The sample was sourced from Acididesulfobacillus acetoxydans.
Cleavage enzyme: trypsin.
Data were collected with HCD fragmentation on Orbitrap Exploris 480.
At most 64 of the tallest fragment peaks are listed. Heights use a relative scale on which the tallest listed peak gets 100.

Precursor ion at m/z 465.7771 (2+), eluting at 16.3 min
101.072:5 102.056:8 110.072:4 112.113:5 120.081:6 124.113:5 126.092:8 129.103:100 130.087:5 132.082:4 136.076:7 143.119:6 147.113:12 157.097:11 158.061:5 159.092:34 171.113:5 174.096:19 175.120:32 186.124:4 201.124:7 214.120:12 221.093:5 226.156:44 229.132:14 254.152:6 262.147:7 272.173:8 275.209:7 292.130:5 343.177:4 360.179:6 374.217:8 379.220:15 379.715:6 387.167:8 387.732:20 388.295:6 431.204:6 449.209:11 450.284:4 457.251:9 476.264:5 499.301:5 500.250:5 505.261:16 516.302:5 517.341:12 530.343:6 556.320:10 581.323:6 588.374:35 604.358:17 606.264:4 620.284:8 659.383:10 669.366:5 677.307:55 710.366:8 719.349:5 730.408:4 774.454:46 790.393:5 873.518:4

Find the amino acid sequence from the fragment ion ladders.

The precursor has m/z 465.7771 and charge 2+, which gives a neutral mass of 929.540 Da.

y fragments, read from the C-terminus, starting with one water and one proton (19.018):
y1 147.113: +128.095 = K
y2 275.209: +128.096 = K
y3 388.295: +113.086 = L/I
y4 517.341: +129.046 = E
y5 588.374: +71.033 = A
y6 774.454: +186.080 = W
y7 873.518: +99.064 = V
MH+ - last y ion: 57.03 = G

b ions, from the N-terminus, starting at a proton (1.007):
b(n) 157.097: +156.090 = a gap that fits R, or G + V (order open)
b(n) 343.177: +186.080 = W

Matched to GVWAELKK, 929.533 Da calc. The mass differences alone cannot distinguish L from I.

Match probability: 99%
Ion assignments: 129.10 a2; 774.45 y6; 588.37 y5; 159.09 immonium W; 387.73 y6^2+; 379.22 y6-17^2+; 517.34 y4; 147.11 y1; 157.10 b2; 102.06 immonium E; 387.17 int. WAE; 275.21 y2; 388.30 y3; 130.09 y1-17; 500.25 int. WAEL; 343.18 b3; 873.52 y7